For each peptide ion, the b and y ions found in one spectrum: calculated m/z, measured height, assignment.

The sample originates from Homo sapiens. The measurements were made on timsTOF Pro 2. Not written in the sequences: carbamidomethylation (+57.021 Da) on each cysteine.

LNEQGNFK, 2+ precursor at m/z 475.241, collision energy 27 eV
- 228.134 36 b2
- 294.181 42 y2
- 357.177 44 b3
- 408.224 35 y3
- 465.246 83 y4
- 485.235 21 b4
- 593.304 51 y5
- 722.347 100 y6
- 803.368 19 b7
- 836.390 76 y7

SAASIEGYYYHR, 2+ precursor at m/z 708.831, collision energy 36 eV
- 230.114 65 b3
- 312.178 81 y2
- 475.241 30 y3
- 858.389 27 y6
- 987.432 100 y7
- 1187.548 57 y9

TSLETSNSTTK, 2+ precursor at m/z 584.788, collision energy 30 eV
- 349.208 35 y3
- 431.214 57 b4
- 436.240 50 y4
- 532.261 29 b5
- 550.283 14 y5
- 637.315 88 y6
- 738.363 100 y7
- 867.405 88 y8
- 980.490 27 y9
- 1067.521 52 y10

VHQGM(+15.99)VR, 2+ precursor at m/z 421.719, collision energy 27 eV
- 237.135 96 b2
- 365.193 96 b3
- 478.244 100 y4
- 569.250 22 b5
- 606.303 94 y5
- 743.362 51 y6

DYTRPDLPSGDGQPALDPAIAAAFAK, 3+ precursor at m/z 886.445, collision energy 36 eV
- 218.150 9 y2
- 279.098 14 b2
- 365.218 15 y3
- 380.145 19 b3
- 430.255 43 y9^2
- 431.209 17 b7^2
- 436.255 9 y4
- 479.735 12 b8^2
- 487.769 22 y10^2
- 507.293 12 y5
- 536.246 29 b4
- 551.762 20 b10^2
- 578.330 9 y6
- 609.275 18 b11^2
- 628.356 100 y13^2
- 633.299 11 b5
- 637.786 22 b12^2
- 691.414 17 y7
- 692.385 10 y14^2
- 701.815 37 b13^2
- 748.326 4 b6
- 750.342 25 b14^2
- 762.451 9 y8
- 778.409 22 y16^2
- 785.860 32 b15^2
- 842.402 18 b16^2
- 859.504 39 y9
- 861.410 46 b7
- 898.963 20 y19^2
- 899.916 25 b17^2
- 958.463 15 b8
- 974.531 24 y10
- 1040.503 20 b20^2
- 1045.495 5 b9
- 1087.615 13 y11
- 1102.516 19 b10
- 1111.540 9 b22^2
- 1158.652 10 y12
- 1217.543 10 b11
- 1255.704 13 y13
- 1256.111 22 b25^2
- 1274.565 9 b12
- 1402.623 17 b13

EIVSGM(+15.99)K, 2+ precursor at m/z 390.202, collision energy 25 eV
- 294.148 39 y2
- 342.202 41 b3
- 351.170 35 y3
- 438.202 75 y4
- 537.270 100 y5
- 633.291 19 b6
- 650.354 35 y6

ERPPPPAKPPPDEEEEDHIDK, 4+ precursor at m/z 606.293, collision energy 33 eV
- 262.140 61 y2
- 286.151 52 b2
- 289.158 93 b5^2
- 375.224 46 y3
- 383.204 90 b3
- 485.777 97 b9^2
- 507.722 51 y8^2
- 512.283 79 y4
- 577.309 16 b5
- 627.310 33 y5
- 629.757 71 y10^2
- 640.343 100 b12^2
- 678.284 93 y11^2
- 726.810 82 y12^2
- 745.399 54 b7
- 756.352 97 y6
- 775.336 97 y13^2
- 873.494 16 b8
- 885.395 52 y7
- 970.547 36 b9
- 1014.437 44 y8
- 1355.560 87 y11

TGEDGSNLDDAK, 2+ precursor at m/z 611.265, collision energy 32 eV
- 333.177 63 y3
- 403.146 47 b4
- 460.167 22 b5
- 675.331 47 y6
- 762.363 20 y7
- 819.384 47 y8
- 934.411 100 y9
- 1063.454 20 y10

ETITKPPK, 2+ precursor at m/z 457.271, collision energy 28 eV
- 244.166 28 y2
- 341.218 100 y3
- 445.229 17 b4
- 469.313 22 y4
- 570.361 44 y5
- 683.445 50 y6
- 784.493 25 y7

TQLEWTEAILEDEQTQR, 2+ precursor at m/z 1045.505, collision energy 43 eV
- 230.114 10 b2
- 303.178 26 y2
- 343.198 34 b3
- 404.225 37 y3
- 472.240 67 b4
- 532.284 46 y4
- 658.320 100 b5
- 661.326 26 y5
- 759.367 48 b6
- 776.353 67 y6
- 888.410 28 b7
- 905.396 74 y7
- 959.447 79 b8
- 1018.480 79 y8
- 1072.531 44 b9
- 1131.564 43 y9
- 1185.615 8 b10
- 1202.601 18 y10
- 1314.658 9 b11
- 1331.644 7 y11
- 1432.691 18 y12

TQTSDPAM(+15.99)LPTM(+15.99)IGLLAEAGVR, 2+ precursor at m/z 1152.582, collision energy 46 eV
- 531.289 49 y5
- 533.220 68 b5
- 602.326 100 y6
- 701.310 47 b7
- 715.410 83 y7
- 828.494 98 y8
- 848.345 83 b8
- 885.515 21 y9
- 961.430 47 b9
- 998.599 47 y10
- 1343.735 47 y13

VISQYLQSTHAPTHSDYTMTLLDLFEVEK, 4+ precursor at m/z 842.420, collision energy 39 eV
- 213.160 39 b2
- 276.155 33 y2
- 300.192 27 b3
- 375.224 36 y3
- 428.250 34 b4
- 440.227 37 y7^2
- 496.769 6 y8^2
- 504.266 71 y4
- 553.311 24 y9^2
- 591.314 42 b5
- 651.335 73 y5
- 669.355 18 y11^2
- 764.419 40 y6
- 832.456 7 b7
- 879.446 100 y7
- 883.429 28 b16^2
- 964.961 6 b17^2
- 992.530 27 y8
- 1015.484 26 b18^2
- 1081.005 28 b19^2
- 1105.614 14 y9
- 1131.528 22 b20^2
- 1188.070 22 b21^2
- 1206.662 22 y10
- 1224.591 20 y21^2
- 1228.632 11 b11
- 1268.107 12 y22^2

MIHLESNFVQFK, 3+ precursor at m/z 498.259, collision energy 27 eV
- 382.191 98 b3
- 422.240 41 y3
- 521.308 100 y4
- 624.317 67 b5
- 668.377 37 y5
- 825.392 48 b7
- 972.461 52 b8